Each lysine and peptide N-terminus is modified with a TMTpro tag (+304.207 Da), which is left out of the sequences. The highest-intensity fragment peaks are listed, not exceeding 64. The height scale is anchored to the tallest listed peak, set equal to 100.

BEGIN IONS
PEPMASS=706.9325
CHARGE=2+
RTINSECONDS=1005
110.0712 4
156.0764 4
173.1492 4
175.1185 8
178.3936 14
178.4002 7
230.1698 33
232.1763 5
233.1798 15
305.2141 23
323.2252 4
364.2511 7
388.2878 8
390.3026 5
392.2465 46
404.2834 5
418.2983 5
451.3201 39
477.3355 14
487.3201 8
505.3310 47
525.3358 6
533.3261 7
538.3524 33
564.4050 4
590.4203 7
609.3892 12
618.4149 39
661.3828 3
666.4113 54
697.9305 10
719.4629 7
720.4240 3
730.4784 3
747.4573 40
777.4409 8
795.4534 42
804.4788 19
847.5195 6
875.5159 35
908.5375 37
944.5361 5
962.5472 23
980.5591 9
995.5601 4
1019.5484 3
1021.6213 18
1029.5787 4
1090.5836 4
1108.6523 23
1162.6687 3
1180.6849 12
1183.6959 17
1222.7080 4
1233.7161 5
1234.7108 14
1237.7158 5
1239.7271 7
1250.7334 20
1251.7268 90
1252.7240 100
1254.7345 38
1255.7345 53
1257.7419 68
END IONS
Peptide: SIIEGASK
Chance of being right: 0.99
Other candidates: n/a
Chemical formula: C50[13C]14H111N11[15N]4O19
Monoisotopic mass: 1411.8532 Da
Precursor mass error: -1.9 ppm
Intensity explained: 48%
Bonds covered: 7 of 7
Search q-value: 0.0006
From protein: Threonine synthase (THR4, P16120)
Location: 381-388
Measured neutral mass: 1411.850 Da
Residues whose order the peaks leave open: none
Annotation: 451.3201: y1; 538.3524: y2; 609.3892: y3; 666.4113: y4; 795.4534: y5; 908.5375: y6; 1021.6213: y7; 392.2465: b1; 505.3310: b2; 618.4149: b3; 747.4573: b4; 804.4788: b5; 875.5159: b6; 962.5472: b7; 777.4409: y5-H2O; 487.3201: b2-H2O; 944.5361: b7-H2O; 364.2511: a1; 477.3355: a2; 590.4203: a3; 719.4629: a4; 847.5195: a6; 697.9305: parent-H2O++; 305.2141: intact tag

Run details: Sample source (organism): Saccharomyces cerevisiae. Sample details: strain: W303; material: cells; genotype: wild type; medium: YEPD (yeast extract, peptone, glucose); method: TMT isobaric labelling. Digestion protease: trypsin. Dissociation method: HCD.